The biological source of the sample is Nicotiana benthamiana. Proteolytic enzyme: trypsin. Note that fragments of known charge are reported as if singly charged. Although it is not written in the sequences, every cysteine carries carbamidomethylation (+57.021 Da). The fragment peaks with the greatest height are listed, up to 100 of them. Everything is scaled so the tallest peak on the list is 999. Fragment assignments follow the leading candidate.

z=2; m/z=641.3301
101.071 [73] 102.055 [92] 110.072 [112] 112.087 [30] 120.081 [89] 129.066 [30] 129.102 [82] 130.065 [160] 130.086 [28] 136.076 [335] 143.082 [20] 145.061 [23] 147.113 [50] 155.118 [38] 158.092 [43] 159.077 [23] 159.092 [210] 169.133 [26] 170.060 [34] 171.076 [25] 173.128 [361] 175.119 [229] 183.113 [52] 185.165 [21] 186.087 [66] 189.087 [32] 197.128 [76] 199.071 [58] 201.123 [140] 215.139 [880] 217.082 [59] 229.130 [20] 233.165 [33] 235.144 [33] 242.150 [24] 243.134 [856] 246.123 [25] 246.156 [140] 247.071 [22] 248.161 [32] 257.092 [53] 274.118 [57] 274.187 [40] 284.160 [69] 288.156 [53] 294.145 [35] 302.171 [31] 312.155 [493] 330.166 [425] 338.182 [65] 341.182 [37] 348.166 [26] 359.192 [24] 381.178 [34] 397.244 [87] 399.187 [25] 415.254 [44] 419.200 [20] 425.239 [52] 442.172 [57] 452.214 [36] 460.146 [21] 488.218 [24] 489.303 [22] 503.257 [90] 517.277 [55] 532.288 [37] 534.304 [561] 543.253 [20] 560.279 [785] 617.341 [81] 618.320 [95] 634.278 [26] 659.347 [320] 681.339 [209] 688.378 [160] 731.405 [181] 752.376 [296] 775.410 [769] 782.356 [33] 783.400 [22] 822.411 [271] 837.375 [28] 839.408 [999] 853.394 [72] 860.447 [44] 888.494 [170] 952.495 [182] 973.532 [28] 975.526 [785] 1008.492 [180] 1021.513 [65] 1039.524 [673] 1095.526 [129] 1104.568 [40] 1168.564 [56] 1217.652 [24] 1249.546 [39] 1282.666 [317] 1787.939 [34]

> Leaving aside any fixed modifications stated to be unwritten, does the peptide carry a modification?
Yes, the peptide is modified: oxidation on M7.

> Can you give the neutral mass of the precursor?
1280.646 Da [(m/z − 1.00728) × 2].

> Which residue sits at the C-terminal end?
That is arginine (R).

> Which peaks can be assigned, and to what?
175.119 y1, 338.182 y2, 534.304 y4, 681.339 y5, 752.376 y6, 839.408 y7, 952.495 y8, 1039.524 y9, 1168.564 y10, 243.134 b2, 330.166 b3, 158.092 y1-NH3, 517.277 y4-NH3, 617.341 y5-CH4SO, 688.378 y6-CH4SO, 775.410 y7-CH4SO, 888.494 y8-CH4SO, 975.526 y9-CH4SO, 1021.513 y9-H2O, 1104.568 y10-CH4SO, 312.155 b3-H2O, 425.239 b4-H2O, 215.139 a2, 302.171 a3, 159.077 internal SA, 169.133 internal PV-CO, 173.128 internal SI-CO, 183.113 internal SI-H2O, 189.087 internal ES-CO, 197.128 internal PV, 199.071 internal ES-H2O, 201.123 internal SI, 217.082 internal ES, 288.156 internal SIS, 359.192 internal SISA, 102.055 immonium E, 112.087 immonium R-NH3, 136.076 immonium Y

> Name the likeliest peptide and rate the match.
LESISAM[+15.9949]PVYR [firm]

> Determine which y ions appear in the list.
y1, y2, y4, y5, y6, y7, y8, y9 and y10.

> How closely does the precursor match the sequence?
Calculated m/z: 641.3290; error: +1.7 ppm.

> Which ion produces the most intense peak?
You are looking at y7 at m/z 839.408, which corresponds to the last 7 residues (SAMPVYR), charge 1+.